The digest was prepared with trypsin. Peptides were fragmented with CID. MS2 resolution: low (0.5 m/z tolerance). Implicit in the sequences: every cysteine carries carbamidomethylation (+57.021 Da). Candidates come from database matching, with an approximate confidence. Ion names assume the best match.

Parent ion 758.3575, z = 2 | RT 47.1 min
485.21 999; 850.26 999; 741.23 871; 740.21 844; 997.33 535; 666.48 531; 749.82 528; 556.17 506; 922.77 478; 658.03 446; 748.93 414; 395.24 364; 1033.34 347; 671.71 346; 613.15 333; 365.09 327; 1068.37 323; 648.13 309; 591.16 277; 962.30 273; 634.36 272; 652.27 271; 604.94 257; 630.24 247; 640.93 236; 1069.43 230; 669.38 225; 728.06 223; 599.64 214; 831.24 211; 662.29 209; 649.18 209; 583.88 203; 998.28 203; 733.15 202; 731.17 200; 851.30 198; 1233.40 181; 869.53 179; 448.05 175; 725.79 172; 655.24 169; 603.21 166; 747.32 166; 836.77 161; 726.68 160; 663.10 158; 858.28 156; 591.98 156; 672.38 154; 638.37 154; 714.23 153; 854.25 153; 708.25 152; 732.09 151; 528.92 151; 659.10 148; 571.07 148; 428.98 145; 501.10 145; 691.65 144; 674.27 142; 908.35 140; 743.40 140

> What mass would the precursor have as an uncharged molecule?
By the relation M = (m/z − 1.00728) × 2, M is 1514.700 Da.

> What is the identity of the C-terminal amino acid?
Residue: arginine (R).

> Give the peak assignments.
591.16 is y5 | 662.29 is y6 +A | 850.26 is y8 +ST | 997.33 is y9 +F | 1068.37 is y10 +A | 658.03 is y12++ +FV | 448.05 is b5 | 854.25 is b9 | 501.10 is b6-H2O | 748.93 is parent-H2O++ | 851.30 is y8 isotope | 998.28 is y9 isotope | 1069.43 is y10 isotope

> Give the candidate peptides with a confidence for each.
GSGFVAFSTAEEASR
Match confidence: near certain